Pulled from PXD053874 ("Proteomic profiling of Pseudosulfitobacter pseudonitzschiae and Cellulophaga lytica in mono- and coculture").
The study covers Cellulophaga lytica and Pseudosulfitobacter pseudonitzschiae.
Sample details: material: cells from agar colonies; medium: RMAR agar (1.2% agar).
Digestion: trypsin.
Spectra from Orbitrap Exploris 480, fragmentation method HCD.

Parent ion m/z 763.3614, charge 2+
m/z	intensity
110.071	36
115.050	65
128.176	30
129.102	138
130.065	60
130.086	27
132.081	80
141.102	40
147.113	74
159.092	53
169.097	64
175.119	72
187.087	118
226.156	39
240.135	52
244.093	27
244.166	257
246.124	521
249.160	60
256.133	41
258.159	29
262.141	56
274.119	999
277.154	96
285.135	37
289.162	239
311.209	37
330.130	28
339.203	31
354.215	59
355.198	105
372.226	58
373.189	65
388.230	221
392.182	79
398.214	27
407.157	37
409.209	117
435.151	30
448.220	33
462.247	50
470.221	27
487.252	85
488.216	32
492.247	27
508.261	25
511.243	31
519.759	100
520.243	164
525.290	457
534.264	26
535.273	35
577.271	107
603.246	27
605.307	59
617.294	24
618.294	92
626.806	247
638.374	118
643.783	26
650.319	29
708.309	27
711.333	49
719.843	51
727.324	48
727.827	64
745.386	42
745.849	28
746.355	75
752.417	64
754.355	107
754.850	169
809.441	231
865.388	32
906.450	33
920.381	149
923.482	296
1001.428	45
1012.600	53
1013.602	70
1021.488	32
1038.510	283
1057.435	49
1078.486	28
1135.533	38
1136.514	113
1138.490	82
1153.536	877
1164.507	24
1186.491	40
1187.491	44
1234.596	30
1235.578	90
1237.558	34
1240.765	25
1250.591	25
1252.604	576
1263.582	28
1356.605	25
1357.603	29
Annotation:
ion	m/z
y1 +R	175.119
y2 +N	289.162
y3 +V	388.230
y4 +H	525.290
y5 +I	638.374
y6 +N	752.417
y7 +G	809.441
y8 +N	923.482
y8^2	462.247
y9 +D	1038.510
y9^2	519.759
y10 +D	1153.536
y10^2	577.271
y11 +V	1252.604
y11^2	626.806
y12^2 +W	719.843
b2 +SW	274.119
b3 +V	373.189
b4 +D	488.216
b5 +D	603.246
b9	1001.428
b10 +H	1138.490
b11 +V	1237.558
y4-17	508.261
y8-17	906.450
y9-17	1021.488
y9-17^2	511.243
y10-18	1135.533
y10-17	1136.514
y11-18	1234.596
y11-17	1235.578
y11-17^2	618.294
y12-17^2	711.333
a2	246.124
prec-18^2	754.355
prec-17^2	754.850
internal VDD	330.130
immonium H	110.071
immonium W	159.092
Top hit: SWVDDNGNIHVNR (0.99)
Chemical formula: C64H96N22O22
Mass error: +0.8 ppm
Cleavages seen: 12 of 12
Precursor neutral mass: 1524.708 Da